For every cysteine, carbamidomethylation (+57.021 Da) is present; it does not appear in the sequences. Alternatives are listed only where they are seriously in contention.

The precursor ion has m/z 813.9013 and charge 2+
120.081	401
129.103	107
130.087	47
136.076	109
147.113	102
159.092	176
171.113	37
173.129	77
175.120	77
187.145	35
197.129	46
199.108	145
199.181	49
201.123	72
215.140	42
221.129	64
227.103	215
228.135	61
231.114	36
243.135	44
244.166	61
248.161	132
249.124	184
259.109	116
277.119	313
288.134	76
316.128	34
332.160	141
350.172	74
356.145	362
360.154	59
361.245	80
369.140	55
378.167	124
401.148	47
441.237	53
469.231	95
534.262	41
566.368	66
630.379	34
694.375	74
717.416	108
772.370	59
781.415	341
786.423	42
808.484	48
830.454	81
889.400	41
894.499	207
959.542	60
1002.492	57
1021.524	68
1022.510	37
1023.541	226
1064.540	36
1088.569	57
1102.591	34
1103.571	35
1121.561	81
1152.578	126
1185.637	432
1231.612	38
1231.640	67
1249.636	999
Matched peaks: imm F (120.081), y1-H2O (129.103), y1-NH3 (130.087), y1 (147.113), internal-TP-CO (171.113), internal-IS-CO (173.129), internal-LT-CO (187.145), internal-LT-H2O (197.129), internal-TP (199.108), internal-IS (201.123), internal-LT (215.140), internal-PE (227.103), internal-EI (243.135), y2 (248.161), a2 (249.124), b2-H2O (259.109), b2 (277.119), a3 (350.172), internal-PEE (356.145), b3-H2O (360.154), y3 (361.245), b3 (378.167), internal-PEEI (469.231), y6-CH4SO (630.379), y6 (694.375), y7-CH4SO (717.416), y7 (781.415), y8 (894.499), y9-CH4SO (959.542), y9 (1023.541), y10 (1152.578), y11-CH4SO (1185.637), y11 (1249.636)
Best candidate: (fo)-TFTPEEISSM(ox)VLTK - medium, 80%

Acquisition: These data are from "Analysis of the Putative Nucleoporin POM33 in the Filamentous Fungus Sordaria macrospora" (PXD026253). The sample comes from Sordaria macrospora. Conditions of this sample: material: mycelium; medium: biomalt maize medium (BMM), liquid; time: 3 days growth; extract: anti-TagRFP-T pulldown, in-gel tryptic digest. Peptides were produced with trypsin as the protease. Acquisition was done on Q Exactive HF. Processing: isotope clusters collapsed and converted to charge 1; other peaks left as measured.